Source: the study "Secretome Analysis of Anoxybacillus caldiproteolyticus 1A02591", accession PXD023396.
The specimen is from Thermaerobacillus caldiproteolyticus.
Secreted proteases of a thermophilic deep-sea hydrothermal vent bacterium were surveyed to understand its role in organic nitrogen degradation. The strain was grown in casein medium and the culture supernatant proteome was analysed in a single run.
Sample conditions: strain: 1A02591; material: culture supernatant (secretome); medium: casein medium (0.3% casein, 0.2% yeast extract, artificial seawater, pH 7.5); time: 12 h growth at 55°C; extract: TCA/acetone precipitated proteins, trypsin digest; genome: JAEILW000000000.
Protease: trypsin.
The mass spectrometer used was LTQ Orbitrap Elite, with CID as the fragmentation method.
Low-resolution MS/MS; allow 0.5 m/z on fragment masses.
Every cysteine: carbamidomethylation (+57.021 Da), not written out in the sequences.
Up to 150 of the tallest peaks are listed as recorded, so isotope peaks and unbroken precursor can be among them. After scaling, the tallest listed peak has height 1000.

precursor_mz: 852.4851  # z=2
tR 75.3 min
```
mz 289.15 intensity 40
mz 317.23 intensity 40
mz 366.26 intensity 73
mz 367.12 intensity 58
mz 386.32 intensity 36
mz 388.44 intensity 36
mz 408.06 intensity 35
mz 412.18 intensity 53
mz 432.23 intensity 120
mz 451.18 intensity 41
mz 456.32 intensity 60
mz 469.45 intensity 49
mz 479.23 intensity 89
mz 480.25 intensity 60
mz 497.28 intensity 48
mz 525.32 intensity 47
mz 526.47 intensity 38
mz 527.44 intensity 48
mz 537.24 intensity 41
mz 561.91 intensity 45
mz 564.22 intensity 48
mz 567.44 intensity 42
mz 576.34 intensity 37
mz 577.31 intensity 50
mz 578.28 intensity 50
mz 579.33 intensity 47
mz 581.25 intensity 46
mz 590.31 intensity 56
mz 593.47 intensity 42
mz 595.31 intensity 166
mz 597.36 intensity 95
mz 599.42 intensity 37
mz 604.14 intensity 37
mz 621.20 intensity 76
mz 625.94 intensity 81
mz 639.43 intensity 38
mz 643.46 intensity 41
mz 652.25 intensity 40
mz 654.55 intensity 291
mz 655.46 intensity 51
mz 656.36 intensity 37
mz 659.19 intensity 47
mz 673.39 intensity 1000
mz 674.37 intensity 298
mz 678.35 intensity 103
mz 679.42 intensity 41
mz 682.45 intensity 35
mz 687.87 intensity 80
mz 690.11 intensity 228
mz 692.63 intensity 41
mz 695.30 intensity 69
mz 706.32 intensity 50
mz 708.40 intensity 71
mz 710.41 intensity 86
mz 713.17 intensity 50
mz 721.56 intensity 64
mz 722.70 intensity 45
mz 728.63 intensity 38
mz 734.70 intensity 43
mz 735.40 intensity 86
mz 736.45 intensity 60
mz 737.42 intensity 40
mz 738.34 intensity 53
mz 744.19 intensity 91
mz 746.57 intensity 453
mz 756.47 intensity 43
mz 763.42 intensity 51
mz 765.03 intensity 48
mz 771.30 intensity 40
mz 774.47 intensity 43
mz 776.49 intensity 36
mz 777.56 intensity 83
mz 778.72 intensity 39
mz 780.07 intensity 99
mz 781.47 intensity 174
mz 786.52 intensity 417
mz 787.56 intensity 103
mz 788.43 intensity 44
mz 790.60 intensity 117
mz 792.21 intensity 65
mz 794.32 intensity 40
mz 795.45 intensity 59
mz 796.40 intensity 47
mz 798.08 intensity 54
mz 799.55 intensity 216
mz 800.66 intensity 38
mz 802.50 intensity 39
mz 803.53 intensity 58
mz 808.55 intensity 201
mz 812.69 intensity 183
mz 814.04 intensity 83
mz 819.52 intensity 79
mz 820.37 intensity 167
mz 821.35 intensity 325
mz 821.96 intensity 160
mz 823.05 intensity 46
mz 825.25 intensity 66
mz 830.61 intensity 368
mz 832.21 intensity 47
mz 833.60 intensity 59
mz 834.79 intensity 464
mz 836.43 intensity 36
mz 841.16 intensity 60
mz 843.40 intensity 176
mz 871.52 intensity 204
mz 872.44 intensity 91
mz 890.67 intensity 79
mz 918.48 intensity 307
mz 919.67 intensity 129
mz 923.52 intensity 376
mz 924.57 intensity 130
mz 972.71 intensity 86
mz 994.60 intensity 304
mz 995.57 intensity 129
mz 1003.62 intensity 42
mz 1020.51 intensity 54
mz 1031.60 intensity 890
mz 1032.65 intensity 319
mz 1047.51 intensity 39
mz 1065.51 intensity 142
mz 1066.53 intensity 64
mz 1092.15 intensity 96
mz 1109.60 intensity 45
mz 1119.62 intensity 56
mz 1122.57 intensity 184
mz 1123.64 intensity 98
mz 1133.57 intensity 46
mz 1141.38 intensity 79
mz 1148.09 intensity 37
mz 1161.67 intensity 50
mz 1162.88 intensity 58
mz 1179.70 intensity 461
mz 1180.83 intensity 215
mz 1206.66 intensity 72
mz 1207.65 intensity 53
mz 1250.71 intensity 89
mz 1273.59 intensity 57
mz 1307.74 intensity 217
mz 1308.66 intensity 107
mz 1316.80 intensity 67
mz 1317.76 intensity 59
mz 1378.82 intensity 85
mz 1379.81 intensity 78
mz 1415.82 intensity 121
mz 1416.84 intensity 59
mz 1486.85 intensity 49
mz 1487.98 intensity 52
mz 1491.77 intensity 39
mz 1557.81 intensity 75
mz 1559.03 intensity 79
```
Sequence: VIIAGAGGAAHLPGMVAAK (prob. 99%)
PTMs: none | Calculated monoisotopic mass: 1702.9552 Da | Cleavages seen: 16 of 18 | Protein match: N5-carboxyaminoimidazole ribonucleotide mutase (purE, A0A7W0BZI8) | Species: Thermaerobacillus caldiproteolyticus | Measured neutral mass: 1702.956 Da | Order not fixed by the main ion series: V1-I2, G14-M15
Fragment ions:
289.15	y3
576.34	y6
673.39	y7
786.52	y8
923.52	y9
994.60	y10
1065.51	y11
1122.57	y12
1179.70	y13
1250.71	y14
625.94	y14^2
1307.74	y15
654.55	y15^2
1378.82	y16
690.11	y16^2
1491.77	y17
746.57	y17^2
525.32	b6
639.43	b8
710.41	b9
781.47	b10
918.48	b11
1031.60	b12
1316.80	b15
1415.82	b16
1486.85	b17
1557.81	b18
763.42	b10-H2O
682.45	a9
1003.62	a12
843.40	precursor-H2O^2
674.37	y7 isotope
787.56	y8 isotope
919.67	b11 isotope
924.57	y9 isotope
995.57	y10 isotope
1032.65	b12 isotope
1066.53	y11 isotope
1123.64	y12 isotope
1180.83	y13 isotope
1308.66	y15 isotope
1317.76	b15 isotope
1379.81	y16 isotope
1416.84	b16 isotope
1487.98	b17 isotope